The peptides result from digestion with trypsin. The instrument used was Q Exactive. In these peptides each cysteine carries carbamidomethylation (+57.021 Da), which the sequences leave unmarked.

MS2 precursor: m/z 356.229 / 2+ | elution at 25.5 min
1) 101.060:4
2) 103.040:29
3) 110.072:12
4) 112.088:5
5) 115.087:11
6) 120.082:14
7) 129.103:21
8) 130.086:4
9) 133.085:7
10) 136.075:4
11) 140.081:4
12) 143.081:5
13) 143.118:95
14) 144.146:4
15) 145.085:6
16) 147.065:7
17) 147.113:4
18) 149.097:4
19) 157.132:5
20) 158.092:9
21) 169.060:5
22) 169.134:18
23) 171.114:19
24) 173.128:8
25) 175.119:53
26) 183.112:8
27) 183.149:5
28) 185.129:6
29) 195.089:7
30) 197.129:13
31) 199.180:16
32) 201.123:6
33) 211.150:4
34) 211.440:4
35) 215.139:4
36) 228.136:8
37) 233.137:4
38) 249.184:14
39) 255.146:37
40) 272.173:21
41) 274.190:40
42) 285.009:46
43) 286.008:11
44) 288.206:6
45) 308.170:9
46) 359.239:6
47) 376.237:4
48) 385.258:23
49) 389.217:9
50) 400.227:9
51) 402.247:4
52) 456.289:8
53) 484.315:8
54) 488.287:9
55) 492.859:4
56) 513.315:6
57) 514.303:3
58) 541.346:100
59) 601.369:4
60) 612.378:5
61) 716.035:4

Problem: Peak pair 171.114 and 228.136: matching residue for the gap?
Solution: Gap 57.022: glycine (G), residue mass 57.021.

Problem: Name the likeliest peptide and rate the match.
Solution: GLGVIPR 95%

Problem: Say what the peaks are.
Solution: imm(R-NH3) = 112.088; a2 = 143.118; y1-NH3 = 158.092; b2 = 171.114; y1 = 175.119; b3 = 228.136; y2-NH3 = 255.146; y2 = 272.173; y3 = 385.258; y4 = 484.315; y5 = 541.346

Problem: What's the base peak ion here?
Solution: Assignment for m/z 541.346: y5, i.e. the last 5 residues (GVIPR), charge 1+.

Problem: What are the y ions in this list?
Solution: y1, y2, y3, y4 and y5.

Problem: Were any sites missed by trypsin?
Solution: Missed cleavages: none.